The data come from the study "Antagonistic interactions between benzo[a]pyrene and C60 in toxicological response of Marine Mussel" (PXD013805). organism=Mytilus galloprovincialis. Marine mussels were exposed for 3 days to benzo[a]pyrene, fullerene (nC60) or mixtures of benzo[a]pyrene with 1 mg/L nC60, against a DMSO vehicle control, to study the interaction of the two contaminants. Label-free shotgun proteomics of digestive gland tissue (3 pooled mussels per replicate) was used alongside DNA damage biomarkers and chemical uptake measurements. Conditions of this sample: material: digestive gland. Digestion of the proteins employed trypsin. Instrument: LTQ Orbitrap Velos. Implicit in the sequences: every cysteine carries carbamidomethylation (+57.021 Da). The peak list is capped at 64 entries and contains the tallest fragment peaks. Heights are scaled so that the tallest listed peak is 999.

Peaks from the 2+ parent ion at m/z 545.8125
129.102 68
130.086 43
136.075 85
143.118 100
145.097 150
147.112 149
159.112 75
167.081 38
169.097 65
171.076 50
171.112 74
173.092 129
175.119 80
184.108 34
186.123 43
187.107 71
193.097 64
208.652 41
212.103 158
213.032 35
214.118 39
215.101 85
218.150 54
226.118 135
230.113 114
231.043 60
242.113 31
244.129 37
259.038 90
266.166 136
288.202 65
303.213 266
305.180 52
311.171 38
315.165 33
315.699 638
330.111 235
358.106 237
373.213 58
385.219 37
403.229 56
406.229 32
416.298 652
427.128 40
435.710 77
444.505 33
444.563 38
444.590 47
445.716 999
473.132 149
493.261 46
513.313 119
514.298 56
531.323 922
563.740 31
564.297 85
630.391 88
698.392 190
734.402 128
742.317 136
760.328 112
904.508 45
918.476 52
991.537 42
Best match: VSGLGIASTSAK
Confidence: high
Other possibilities: n/a
Modifications: none; Monoisotopic mass: 1089.6030 Da; Precursor error: +6.8 ppm; Intensity explained: 14%; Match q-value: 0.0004; Source protein: CD109 antigen (MGAL_10B024987, A0A8B6E517); Species: Mytilus galloprovincialis; Neutral mass: 1089.610 Da; Order not shown by the fragments: G5-I6
Matched peaks:
mz,ion
147.112,y1 +K
218.150,y2 +A
305.180,y3 +S
406.229,y4 +T
493.261,y5 +S
564.297,y6 +A
734.402,y8 +GI
904.508,y10 +GL
991.537,y11 +S
187.107,b2 +VS
244.129,b3 +G
129.102,y1-H2O
130.086,y1-NH3
169.097,b2-H2O
226.118,b3-H2O
159.112,a2